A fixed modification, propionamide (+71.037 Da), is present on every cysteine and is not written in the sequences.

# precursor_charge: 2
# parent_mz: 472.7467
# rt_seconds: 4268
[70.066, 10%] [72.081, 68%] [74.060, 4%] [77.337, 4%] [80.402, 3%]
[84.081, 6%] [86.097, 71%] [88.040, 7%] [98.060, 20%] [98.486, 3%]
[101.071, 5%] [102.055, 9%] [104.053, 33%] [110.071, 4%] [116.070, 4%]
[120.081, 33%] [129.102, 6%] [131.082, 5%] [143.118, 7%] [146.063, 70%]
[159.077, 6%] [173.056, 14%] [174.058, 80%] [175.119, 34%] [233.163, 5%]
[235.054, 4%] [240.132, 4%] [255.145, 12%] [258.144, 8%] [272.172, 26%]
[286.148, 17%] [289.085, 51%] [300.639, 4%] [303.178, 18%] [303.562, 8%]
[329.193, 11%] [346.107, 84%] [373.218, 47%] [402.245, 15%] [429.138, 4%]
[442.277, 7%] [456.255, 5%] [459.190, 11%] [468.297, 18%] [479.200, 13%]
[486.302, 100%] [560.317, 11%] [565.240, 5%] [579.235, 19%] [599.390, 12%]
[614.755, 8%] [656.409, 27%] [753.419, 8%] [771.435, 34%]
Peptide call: [Acetyl]-MDGLLTPR (confidence 0.99)
PTMs: acetylation on the N-terminus
Molecular formula: C40H69N11O13S
Precursor error: -0.9 ppm
Cleavages seen: 7 of 7
Protein match: Queuosine 5'-phosphate N-glycosylase/hydrolase (QNG1, Q1JP73)
Residues: 1-8
Observed mass: 943.479 Da
Order not shown by the fragments: none
Assignments: immonium P 70.066 | immonium T 74.060 | immonium L/I 86.097 | immonium D 88.040 | immonium M 104.053 | a1 146.063 | internal-DG 173.056 | b1 174.058 | y1 175.119 | y2-NH3 255.145 | y2 272.172 | b2 289.085 | b3 346.107 | y3 373.218 | b4 459.190 | y4-H2O 468.297 | y4 486.302 | y5 599.390 | y6 656.409 | y7-H2O 753.419 | y7 771.435

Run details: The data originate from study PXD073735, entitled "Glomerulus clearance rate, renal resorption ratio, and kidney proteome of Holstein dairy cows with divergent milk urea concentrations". Source species: Bos taurus. The sample: strain: German Holstein; material: kidney cortex and medulla; medium: total mixed ration, 15% crude protein. Proteins were subjected to digestion with trypsin. Mass spectrometer used: Q Exactive HF.